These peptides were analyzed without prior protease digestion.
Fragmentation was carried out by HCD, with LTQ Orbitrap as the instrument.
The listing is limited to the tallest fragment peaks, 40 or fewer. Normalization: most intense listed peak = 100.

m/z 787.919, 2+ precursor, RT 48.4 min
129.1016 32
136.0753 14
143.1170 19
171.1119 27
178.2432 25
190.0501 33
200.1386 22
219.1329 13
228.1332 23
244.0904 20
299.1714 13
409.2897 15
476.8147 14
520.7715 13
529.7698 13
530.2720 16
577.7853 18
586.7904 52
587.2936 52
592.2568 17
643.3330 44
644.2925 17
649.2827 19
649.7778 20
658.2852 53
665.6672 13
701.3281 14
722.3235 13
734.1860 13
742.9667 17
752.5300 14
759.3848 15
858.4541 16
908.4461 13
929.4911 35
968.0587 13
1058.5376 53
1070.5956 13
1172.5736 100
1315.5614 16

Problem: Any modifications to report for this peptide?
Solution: None to report.

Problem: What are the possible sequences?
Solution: VATKTVEEAENIAVT
Est. probability: 99%

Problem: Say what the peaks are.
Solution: [(1172.57, "b_11"), (1058.54, "b_10"), (587.29, "b_11²⁺ 13C"), (586.79, "b_11²⁺"), (643.33, "b_12²⁺"), (929.49, "b_9"), (171.11, "b_2"), (228.13, "int NI"), (200.14, "int NI-CO"), (244.09, "int EN"), (143.12, "a_2"), (577.79, "b_11-H2O²⁺"), (858.45, "b_8"), (530.27, "b_10²⁺ 13C"), (299.17, "int NIA"), (219.13, "y_2"), (529.77, "b_10²⁺")]

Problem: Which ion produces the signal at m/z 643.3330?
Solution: The peak at m/z 643.3330 is b_12²⁺: the first 12 residues (VATKTVEEAENI), charge 2+.